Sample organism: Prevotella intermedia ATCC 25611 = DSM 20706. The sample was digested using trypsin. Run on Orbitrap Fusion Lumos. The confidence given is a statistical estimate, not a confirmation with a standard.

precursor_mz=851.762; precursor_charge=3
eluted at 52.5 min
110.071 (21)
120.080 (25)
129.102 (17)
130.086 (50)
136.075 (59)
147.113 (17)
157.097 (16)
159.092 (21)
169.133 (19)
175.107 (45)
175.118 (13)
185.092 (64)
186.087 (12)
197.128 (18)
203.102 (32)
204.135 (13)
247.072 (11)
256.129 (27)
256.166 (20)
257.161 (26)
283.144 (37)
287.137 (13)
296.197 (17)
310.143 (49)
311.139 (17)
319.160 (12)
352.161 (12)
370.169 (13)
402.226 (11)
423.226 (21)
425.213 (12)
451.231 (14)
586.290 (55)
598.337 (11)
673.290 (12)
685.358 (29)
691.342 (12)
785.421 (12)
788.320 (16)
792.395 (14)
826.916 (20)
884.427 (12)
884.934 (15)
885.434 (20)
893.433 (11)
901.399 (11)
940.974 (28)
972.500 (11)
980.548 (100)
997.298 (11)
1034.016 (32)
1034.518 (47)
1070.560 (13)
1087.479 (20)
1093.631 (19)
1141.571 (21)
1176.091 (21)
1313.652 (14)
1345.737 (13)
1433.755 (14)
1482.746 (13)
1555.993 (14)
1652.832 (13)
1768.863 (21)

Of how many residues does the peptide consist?
23 amino acid residues.

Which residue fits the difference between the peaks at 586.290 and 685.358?
Between the peaks lies a gap of 99.068, matching valine (V), for which the residue mass is 99.068.

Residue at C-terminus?
K (lysine).

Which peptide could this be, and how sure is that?
TTAGGVWLDGYSDHLPVVVYLM[Dioxidation]K
Estimated confidence: 90%

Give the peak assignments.
H immonium = 110.071, y1-H2O = 129.102, y1-NH3 = 130.086, Y immonium = 136.075, y1 = 147.113, internal-GV = 157.097, W immonium = 159.092, internal-PV-CO = 169.133, a2 = 175.107, b2-H2O = 185.092, internal-AGG = 186.087, internal-PV = 197.128, b2 = 203.102, b3-H2O = 256.129, internal-TAGG = 287.137, internal-PVV = 296.197, y2 = 310.143, b5-H2O = 370.169, y3 = 423.226, y4 = 586.290, y5 = 685.358, y14^2 = 826.916, y15^2 = 884.427, y15^2 13C = 884.934, b17^2 = 885.434, y16^2 = 940.974, y8 = 980.548, y17^2 = 1034.016, y17^2 13C = 1034.518, y9 = 1093.631, y21^2 = 1176.091, y14 = 1652.832

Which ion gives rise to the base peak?
The m/z 980.548 peak is y8, meaning the last 8 residues (PVVVYLMK), charge 1+.

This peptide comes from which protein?
Nuclease (nucA, A0A140JTF2), residues 332 to 354 (shared; other genes: 12).

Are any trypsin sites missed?
There are none.

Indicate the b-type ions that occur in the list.
b2 and b17.